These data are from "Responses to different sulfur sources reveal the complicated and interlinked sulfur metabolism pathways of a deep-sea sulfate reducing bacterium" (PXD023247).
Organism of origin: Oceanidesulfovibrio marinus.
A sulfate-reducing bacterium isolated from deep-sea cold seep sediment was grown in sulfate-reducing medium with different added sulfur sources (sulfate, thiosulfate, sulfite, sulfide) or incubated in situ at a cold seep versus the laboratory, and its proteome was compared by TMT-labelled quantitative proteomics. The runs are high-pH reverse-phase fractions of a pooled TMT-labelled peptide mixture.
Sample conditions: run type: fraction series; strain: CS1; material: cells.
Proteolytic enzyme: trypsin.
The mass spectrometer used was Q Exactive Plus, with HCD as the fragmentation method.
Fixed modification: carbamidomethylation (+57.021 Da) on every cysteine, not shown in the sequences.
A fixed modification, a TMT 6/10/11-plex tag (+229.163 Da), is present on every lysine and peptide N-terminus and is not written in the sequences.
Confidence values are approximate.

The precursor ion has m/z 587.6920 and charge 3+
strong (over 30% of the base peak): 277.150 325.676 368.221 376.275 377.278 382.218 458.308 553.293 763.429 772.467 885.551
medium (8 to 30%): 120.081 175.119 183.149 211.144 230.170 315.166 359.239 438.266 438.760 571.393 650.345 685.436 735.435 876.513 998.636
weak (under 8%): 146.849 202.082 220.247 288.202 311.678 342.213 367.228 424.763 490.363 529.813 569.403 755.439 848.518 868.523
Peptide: HADPLLLSNLVALR
Assignment confidence: near certain
Calculated monoisotopic mass: 1760.0511 Da
Explained intensity: 83%
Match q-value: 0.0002
Measured neutral mass: 1760.054 Da
Ions assigned: y(1)+ 175.12 | internal PL-CO 183.15 | internal SN 202.08 | internal PL 211.14 | cleaved tag 230.17 | b(3)++ 277.15 | y(2)+ 288.20 | internal LSN 315.17 | b(4)++ 325.68 | y(3)-NH3+ 342.21 | y(3)+ 359.24 | b(1)+ 367.23 | b(5)++ 382.22 | b(2)+ 438.27 | b(6)++ 438.76 | y(4)+ 458.31 | b(8)-H2O++ 529.81 | b(3)+ 553.29 | y(5)+ 571.39 | b(4)+ 650.35 | y(6)+ 685.44 | a(5)+ 735.44 | y(7)-NH3+ 755.44 | b(5)+ 763.43 | y(7)+ 772.47 | a(6)+ 848.52 | y(8)-NH3+ 868.52 | b(6)+ 876.51 | y(8)+ 885.55 | y(9)+ 998.64